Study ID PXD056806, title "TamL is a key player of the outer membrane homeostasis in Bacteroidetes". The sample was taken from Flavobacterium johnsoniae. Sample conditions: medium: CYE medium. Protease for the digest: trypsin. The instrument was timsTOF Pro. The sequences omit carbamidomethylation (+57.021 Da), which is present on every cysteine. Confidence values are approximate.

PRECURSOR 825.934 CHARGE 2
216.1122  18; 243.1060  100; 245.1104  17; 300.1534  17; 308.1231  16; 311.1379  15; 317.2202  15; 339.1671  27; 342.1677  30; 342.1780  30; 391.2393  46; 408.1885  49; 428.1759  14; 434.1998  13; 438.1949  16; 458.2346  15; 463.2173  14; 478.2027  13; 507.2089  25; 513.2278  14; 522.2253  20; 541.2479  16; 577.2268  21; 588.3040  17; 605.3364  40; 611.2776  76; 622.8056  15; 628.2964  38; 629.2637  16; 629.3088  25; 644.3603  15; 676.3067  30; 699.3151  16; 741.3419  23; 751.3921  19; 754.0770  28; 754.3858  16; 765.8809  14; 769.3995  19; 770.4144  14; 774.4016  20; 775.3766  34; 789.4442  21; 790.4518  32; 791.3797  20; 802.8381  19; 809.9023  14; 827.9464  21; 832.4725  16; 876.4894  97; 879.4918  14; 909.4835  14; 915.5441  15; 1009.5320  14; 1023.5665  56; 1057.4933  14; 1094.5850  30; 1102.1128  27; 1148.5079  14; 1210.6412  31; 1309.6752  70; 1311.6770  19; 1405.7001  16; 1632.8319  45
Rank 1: NQVTNAFSAIDVMLK
Estimated confidence: 0.99
Other possibilities: none in contention
Chemical formula: C72H119N19O23S; Bonds covered: 8 of 14; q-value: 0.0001; From protein: LemA protein (SAMN05444388_106140, A0A1M5Q0B3); Location: 27-41; Species: Flavobacterium johnsoniae; Measured neutral mass: 1649.853 Da; Order not shown by the fragments: N1-Q2, T4-N5, A9-I10, D11-V12, M13-K15
Fragment matches: 243.1060 (b2), 300.1534 (internal-AID), 342.1780 (b3), 391.2393 (y3), 588.3040 (y5-NH3), 605.3364 (y5), 611.2776 (b6-NH3), 628.2964 (b6), 775.3766 (b7), 789.4442 (y7), 876.4894 (y8), 1023.5665 (y9), 1094.5850 (y10), 1309.6752 (y12)